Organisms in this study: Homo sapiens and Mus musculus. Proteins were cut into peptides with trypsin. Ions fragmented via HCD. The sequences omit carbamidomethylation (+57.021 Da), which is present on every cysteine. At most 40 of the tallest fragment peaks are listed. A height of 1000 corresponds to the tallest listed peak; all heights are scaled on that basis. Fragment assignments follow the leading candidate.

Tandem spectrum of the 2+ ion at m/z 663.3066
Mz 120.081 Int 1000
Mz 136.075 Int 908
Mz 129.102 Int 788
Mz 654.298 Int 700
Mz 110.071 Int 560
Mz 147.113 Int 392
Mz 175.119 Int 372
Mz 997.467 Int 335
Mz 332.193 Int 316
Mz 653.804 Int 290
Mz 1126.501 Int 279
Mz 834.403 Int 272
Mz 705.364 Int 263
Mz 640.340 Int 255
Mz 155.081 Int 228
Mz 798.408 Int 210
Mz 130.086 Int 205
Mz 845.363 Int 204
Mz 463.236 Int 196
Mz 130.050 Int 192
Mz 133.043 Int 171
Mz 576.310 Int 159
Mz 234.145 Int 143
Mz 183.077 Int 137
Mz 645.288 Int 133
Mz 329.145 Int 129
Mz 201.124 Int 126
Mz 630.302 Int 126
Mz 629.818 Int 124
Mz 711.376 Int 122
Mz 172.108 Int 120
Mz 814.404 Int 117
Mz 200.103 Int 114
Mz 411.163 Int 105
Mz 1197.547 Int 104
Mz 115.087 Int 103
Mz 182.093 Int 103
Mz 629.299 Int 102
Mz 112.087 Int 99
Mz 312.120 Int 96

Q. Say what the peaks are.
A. y1-H2O 129.102 | y1-NH3 130.086 | imm Y 136.075 | y1 147.113 | a2 172.108 | b2-H2O 182.093 | b2-NH3 183.077 | b2 200.103 | b3-NH3 312.120 | b3 329.145 | y3 332.193 | y4 463.236 | prec-H2O^2 654.298 | y6 705.364 | y7 834.403 | b7-H2O 845.363 | y8 997.467 | y9 1126.501 | y10 1197.547

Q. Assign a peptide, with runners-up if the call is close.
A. QAEYEELMGQK
Conf.: 99%

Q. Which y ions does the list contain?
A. y1, y3, y4, y6, y7, y8, y9 and y10.

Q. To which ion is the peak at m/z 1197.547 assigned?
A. m/z 1197.547: y10, the last 10 residues (AEYEELMGQK), charge 1+.